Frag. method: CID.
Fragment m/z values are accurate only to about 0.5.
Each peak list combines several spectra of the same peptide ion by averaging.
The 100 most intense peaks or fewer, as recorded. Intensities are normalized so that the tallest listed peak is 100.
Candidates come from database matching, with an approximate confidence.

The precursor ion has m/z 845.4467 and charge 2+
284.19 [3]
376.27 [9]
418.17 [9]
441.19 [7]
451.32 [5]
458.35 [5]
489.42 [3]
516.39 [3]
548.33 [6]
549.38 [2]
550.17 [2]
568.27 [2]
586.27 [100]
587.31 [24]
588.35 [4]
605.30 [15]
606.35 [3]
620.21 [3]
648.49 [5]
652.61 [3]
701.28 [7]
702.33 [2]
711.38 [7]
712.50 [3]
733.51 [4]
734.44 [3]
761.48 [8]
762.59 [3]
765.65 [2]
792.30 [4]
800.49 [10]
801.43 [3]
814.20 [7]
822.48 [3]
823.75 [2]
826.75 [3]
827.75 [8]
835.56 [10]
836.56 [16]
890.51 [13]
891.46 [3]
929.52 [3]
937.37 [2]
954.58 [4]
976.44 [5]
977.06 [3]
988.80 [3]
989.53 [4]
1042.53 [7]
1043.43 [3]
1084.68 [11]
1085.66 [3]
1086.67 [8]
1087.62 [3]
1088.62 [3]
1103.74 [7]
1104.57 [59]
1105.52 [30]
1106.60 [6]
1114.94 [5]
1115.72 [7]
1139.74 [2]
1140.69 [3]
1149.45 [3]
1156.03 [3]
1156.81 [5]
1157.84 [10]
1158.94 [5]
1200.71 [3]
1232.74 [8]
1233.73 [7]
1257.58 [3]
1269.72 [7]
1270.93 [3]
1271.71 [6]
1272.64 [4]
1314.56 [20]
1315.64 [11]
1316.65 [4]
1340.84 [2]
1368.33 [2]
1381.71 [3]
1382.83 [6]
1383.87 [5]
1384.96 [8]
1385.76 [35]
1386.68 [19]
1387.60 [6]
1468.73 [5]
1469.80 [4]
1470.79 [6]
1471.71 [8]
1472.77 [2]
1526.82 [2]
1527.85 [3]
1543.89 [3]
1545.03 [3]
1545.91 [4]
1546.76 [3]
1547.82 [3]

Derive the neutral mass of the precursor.
1688.879 Da, where the mass equals 2 times (m/z − 1.00728).

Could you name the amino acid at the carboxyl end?
Arginine, i.e. R.

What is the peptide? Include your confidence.
(+304.21)-AGTNIEVDGAPWR 99%

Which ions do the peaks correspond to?
y3 = 458.35 | y5 = 586.27 | y6 = 701.28 | y7 = 800.49 | y8 = 929.52 | y9 = 1042.53 | y11 = 1257.58 | y12 = 1314.56 | b1 = 376.27 | b4 = 648.49 | b5 = 761.48 | b6 = 890.51 | b7 = 989.53 | b8 = 1104.57 | b10 = 1232.74 | b3-H2O = 516.39 | b8-H2O = 1086.67 | a5 = 733.51 | parent-H2O++ = 836.56 | y5 M+1 = 587.31 | y6 M+1 = 702.33 | b5 M+1 = 762.59 | y7 M+1 = 801.43 | b6 M+1 = 891.46 | y9 M+1 = 1043.43 | b8 M+1 = 1105.52 | b10 M+1 = 1233.73 | y12 M+1 = 1315.64